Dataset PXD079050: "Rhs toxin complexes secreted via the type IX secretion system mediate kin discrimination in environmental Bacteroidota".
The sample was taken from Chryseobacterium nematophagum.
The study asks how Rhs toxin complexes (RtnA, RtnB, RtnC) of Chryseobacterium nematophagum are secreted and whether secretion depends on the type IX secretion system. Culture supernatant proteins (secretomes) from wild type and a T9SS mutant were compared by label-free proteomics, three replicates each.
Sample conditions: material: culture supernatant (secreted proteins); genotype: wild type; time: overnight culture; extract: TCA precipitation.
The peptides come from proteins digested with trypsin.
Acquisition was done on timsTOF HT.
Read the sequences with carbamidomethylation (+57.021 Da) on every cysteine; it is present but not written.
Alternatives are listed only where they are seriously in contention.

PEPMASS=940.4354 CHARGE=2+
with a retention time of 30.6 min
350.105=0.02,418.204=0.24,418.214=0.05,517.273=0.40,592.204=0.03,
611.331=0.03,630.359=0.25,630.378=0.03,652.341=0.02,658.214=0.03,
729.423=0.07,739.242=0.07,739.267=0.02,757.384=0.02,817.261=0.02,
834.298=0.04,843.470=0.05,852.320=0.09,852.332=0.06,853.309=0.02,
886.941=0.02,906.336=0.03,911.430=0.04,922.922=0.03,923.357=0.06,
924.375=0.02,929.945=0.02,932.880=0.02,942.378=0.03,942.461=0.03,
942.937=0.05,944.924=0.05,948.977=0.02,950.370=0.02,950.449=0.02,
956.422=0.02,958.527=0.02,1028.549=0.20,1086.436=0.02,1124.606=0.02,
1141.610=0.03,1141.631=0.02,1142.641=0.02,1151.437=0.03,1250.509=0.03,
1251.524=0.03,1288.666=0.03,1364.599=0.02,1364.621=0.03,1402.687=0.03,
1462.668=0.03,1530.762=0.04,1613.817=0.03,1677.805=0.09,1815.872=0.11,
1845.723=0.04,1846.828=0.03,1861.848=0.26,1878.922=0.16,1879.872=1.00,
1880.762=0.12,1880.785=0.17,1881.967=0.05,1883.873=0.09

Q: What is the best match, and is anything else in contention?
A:
#1 SDM(+15.99)QNM(+15.99)IANNVIVENR (confidence 99%)

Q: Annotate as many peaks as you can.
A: 350.105: b3; 418.204: y3; 517.273: y4; 592.204: b5; 630.359: y5; 729.423: y6; 739.242: b6; 757.384: y13-NH3²⁺; 834.298: b7-H2O; 843.470: y7; 852.320: b7; 906.336: b8-NH3; 923.357: b8; 1028.549: y9; 1124.606: y10-NH3; 1141.631: y10; 1142.641: y10+i; 1151.437: b10; 1250.509: b11; 1288.666: y11; 1402.687: y12; 1462.668: b13; 1530.762: y13; 1677.805: y14; 1879.872: precursor